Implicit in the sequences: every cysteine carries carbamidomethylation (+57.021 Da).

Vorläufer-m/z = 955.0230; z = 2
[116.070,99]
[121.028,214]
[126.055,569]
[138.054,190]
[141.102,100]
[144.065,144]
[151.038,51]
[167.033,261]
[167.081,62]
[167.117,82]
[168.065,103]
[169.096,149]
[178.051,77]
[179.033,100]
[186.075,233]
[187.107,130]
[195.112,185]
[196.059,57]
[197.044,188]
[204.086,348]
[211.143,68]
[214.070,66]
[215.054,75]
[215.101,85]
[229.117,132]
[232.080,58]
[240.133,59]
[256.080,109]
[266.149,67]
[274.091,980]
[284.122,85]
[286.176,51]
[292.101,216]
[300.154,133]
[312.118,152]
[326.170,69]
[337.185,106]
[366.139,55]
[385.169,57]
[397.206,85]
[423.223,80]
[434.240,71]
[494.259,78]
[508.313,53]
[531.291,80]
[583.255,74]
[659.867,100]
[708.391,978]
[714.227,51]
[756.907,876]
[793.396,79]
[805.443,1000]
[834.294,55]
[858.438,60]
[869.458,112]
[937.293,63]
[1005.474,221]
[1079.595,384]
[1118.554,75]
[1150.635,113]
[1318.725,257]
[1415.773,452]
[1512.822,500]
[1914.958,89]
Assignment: LDAPPPPAAPLPRWSGPIG (prob. 99%)
Calculated monoisotopic mass: 1908.0258 Da | Error: +3.0 ppm | Explained intensity: 45% | Bond coverage: 9 of 18 | Protein match: Sortilin (SORT1, Q99523) | Residues: 37-55
Peak labels:
- internal AP-CO, 141.102
- internal PP-CO, 167.117
- internal AP, 169.096
- internal PP, 195.112
- internal PL, 211.143
- b2, 229.117
- internal PAA, 240.133
- internal APP, 266.149
- internal DAP, 284.122
- y3, 286.176
- b3, 300.154
- internal PPAA, 337.185
- b4, 397.206
- internal PPPAA, 434.240
- b5, 494.259
- y10-H2O++, 531.291
- y13++, 659.867
- y14++, 708.391
- y16++, 805.443
- y8, 869.458
- y10, 1079.595
- y11, 1150.635
- y13, 1318.725
- y14, 1415.773
- y15, 1512.822

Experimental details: Taxonomy: Homo sapiens. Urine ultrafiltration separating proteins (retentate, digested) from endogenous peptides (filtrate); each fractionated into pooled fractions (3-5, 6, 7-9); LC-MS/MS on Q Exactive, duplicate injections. Experimental condition: material: urine; clinical group: healthy; extract: endogenous peptide fraction (ultrafiltrate); fraction: fraction 6; method: LC-MS/MS, Q Exactive. The method of fragmentation was HCD.